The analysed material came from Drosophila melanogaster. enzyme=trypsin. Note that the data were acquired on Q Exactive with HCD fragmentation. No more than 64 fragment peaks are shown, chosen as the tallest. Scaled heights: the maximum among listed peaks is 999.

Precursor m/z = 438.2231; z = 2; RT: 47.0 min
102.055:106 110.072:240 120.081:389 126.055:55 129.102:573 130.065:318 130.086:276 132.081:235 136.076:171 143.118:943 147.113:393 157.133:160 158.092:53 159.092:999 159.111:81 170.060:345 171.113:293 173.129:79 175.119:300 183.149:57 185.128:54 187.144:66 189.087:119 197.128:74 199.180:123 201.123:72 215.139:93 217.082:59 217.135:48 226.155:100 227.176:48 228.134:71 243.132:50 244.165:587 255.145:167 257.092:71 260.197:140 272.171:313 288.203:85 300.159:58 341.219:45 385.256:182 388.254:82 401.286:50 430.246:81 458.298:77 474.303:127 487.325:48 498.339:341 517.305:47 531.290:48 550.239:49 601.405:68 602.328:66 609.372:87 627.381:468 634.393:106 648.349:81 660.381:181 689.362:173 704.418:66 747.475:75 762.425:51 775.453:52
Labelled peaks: 159.092 (imm W) | 244.165 (y2) | 129.102 (y1-18) | 147.113 (y1) | 130.086 (y1-17) | 689.362 (y6) | 226.155 (y2-18) | 430.246 (y3) | 602.328 (y5) | 531.290 (y4)
Top candidate: WSATWPK
Match probability: 99%
Error: -2.4 ppm; Backbone bonds with an ion: 6 of 6; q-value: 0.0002; Neutral mass: 874.432 Da; Termini: one end was not made by the enzyme